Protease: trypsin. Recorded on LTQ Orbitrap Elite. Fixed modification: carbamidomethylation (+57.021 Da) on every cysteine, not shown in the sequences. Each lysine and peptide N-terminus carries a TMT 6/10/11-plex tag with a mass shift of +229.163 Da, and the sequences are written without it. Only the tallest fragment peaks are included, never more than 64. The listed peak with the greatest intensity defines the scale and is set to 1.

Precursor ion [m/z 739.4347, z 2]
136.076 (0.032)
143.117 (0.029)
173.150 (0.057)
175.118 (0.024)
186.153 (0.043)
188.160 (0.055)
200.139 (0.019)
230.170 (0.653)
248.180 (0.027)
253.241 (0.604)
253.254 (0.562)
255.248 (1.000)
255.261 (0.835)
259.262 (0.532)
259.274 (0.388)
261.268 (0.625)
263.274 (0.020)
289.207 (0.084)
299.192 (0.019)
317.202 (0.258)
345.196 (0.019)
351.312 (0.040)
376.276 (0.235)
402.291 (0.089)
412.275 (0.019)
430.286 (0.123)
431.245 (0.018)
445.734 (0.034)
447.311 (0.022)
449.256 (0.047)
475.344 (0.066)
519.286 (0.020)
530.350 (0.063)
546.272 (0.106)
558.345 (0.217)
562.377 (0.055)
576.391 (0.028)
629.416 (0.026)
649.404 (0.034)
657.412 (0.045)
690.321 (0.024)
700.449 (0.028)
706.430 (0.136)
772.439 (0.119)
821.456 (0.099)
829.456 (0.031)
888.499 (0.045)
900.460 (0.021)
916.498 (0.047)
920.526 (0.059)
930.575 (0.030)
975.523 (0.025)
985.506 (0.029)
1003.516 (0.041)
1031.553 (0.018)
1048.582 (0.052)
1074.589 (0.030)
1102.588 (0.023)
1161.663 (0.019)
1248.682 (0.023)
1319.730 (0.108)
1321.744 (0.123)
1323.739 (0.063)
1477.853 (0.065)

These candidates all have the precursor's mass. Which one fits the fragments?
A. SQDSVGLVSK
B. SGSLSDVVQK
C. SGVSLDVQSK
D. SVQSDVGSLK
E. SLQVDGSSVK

E.

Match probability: 99%
Peak assignments: 230.170 = tag ion, 289.207 = a(1), 317.202 = b(1), 376.276 = y(1), 402.291 = a(2), 412.275 = b(2)-H2O, 430.286 = b(2), 475.344 = y(2), 530.350 = a(3), 558.345 = b(3), 562.377 = y(3), 629.416 = a(4), 649.404 = y(4), 657.412 = b(4), 706.430 = y(5), 772.439 = b(5), 821.456 = y(6), 829.456 = b(6), 888.499 = a(7), 916.498 = b(7), 920.526 = y(7), 985.506 = b(8)-H2O, 1003.516 = b(8), 1031.553 = y(8)-NH3, 1048.582 = y(8), 1102.588 = b(9), 1161.663 = y(9), 1477.853 = precursor